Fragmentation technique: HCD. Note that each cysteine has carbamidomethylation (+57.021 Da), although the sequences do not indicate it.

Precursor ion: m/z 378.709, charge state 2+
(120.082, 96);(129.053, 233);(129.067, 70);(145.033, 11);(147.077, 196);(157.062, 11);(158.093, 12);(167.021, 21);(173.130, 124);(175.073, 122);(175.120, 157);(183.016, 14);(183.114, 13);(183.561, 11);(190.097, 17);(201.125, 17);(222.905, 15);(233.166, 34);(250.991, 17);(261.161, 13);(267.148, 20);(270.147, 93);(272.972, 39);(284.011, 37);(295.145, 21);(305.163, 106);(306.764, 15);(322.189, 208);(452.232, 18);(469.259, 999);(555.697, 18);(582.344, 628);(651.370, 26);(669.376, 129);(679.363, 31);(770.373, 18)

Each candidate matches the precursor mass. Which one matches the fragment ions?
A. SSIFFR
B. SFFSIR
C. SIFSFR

Selected: A, SSIFFR.

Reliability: confident
Peak annotations: 175.120 -> y1, 322.189 -> y2, 469.259 -> y3, 582.344 -> y4, 669.376 -> y5, 175.073 -> b2, 158.093 -> y1-NH3, 305.163 -> y2-NH3, 452.232 -> y3-NH3, 651.370 -> y5-H2O, 157.062 -> b2-H2O, 270.147 -> b3-H2O, 147.077 -> a2, 173.130 -> internal-SI-CO, 183.114 -> internal-SI-H2O, 201.125 -> internal-SI, 233.166 -> internal-IF-CO, 261.161 -> internal-IF, 295.145 -> internal-FF, 120.082 -> immonium F